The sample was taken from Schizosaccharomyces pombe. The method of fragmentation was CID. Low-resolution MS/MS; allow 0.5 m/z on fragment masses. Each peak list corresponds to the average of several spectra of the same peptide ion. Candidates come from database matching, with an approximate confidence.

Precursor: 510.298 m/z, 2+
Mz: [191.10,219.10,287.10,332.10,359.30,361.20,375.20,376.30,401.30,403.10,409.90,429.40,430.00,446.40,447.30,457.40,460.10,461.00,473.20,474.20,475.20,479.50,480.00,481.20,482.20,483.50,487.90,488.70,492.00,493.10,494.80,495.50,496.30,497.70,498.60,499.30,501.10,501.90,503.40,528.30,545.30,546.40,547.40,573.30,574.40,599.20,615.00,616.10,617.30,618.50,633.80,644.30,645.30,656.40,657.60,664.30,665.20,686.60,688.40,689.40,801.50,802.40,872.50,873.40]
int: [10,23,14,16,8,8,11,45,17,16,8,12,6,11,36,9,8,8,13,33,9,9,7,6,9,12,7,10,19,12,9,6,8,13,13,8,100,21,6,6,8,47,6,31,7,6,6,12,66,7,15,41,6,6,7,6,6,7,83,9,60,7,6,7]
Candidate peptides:
  FAIAAVATQK (0.99)
Modifications: none | Bond coverage: 8 of 9 | Protein match: Translation initiation factor rli1 (rli1, O60102) | Location: 228-237 | Stretches of unproven order: T8-Q9
Peak identities: 191.10 [a2]; 219.10 [b2]; 332.10 [b3]; 375.20 [a4]; 376.30 [y3]; 401.30 [y8^2+]; 403.10 [b4]; 447.30 [y4]; 474.20 [b5]; 475.20 [b5 M+1]; 501.10 [prec-H2O^2+]; 528.30 [y5-H2O]; 545.30 [a6]; 546.40 [y5]; 547.40 [y5 M+1]; 573.30 [b6]; 574.40 [b6 M+1]; 617.30 [y6]; 644.30 [b7]; 645.30 [b7 M+1]; 688.40 [y7]; 689.40 [y7 M+1]; 801.50 [y8]; 802.40 [y8 M+1]; 872.50 [y9]; 873.40 [b9]